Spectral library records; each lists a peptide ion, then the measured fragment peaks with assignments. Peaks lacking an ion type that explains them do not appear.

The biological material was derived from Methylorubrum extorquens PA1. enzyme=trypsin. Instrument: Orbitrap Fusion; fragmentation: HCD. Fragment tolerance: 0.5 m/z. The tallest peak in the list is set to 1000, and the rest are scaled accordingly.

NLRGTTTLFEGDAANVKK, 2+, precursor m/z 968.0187
[129.3,185] y1-H2O
[275.1,159] y2
[384.2,78] b3
[488.5,66] y4
[630.5,201] y6
[631.5,82] y6 isotope
[653.5,85] b12++
[715.4,70] b14-H2O++
[724.5,105] b14++
[772.6,298] b15-H2O++
[781.7,132] b15++
[802.5,81] y8
[831.2,331] b16++
[854.4,84] y16++
[959.4,1000] prec-H2O++
[1133.7,101] b10
[1305.8,194] b12
[1561.9,69] b15
[1661.1,113] b16
Conf.: very high

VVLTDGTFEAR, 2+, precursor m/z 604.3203
[171.1,910] a2
[175.1,48] y1
[199.1,1000] b2
[246.2,129] y2
[312.3,154] b3
[375.3,65] y3
[413.4,51] b4
[496.4,148] y9-H2O++
[505.5,126] y9++
[522.4,137] y4
[595.7,75] prec-H2O++
[623.4,117] y5
[680.5,469] y6
[681.7,86] y6 isotope
[795.6,372] y7
[796.5,73] y7 isotope
[878.7,59] y8-H2O
[896.5,539] y8
[897.6,182] y8 isotope
[991.7,70] y9-H2O
[1009.7,555] y9
[1010.6,59] y9 isotope
Conf.: very high

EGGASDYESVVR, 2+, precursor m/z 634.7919
[136.1,120] Imm-Y
[169.1,164] b2-H2O
[175.1,339] y1
[226.1,131] b3-H2O
[244.1,174] b3
[274.1,305] y2
[297.1,404] b4-H2O
[373.3,229] y3
[384.2,325] b5-H2O
[460.4,552] y4
[499.3,212] b6-H2O
[589.5,1000] y5
[625.7,227] prec-H2O++
[752.5,679] y6
[867.6,596] y7
[954.6,692] y8
[1025.5,188] y9
Conf.: very high

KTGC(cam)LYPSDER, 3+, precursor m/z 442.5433
[175.1,249] y1
[304.1,655] y2
[362.1,197] b6++
[419.4,105] y3
[447.3,172] b4
[454.3,220] b8++
[506.3,266] y4
[542.4,122] b5-H2O
[560.4,484] b5
[561.4,170] b5 isotope
[603.4,1000] y5
[604.4,308] y5 isotope
Conf.: very high

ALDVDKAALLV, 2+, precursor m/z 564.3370
[118.0,446] y1
[157.1,1000] a2
[185.1,451] b2
[231.1,418] y2
[272.2,250] a3
[300.2,472] b3
[344.3,107] y3
[371.2,120] a4
[713.5,319] b7
[729.7,134] y7
[784.5,312] b8
[897.6,529] b9
[898.7,205] b9 isotope
[943.6,122] y9
Conf.: very high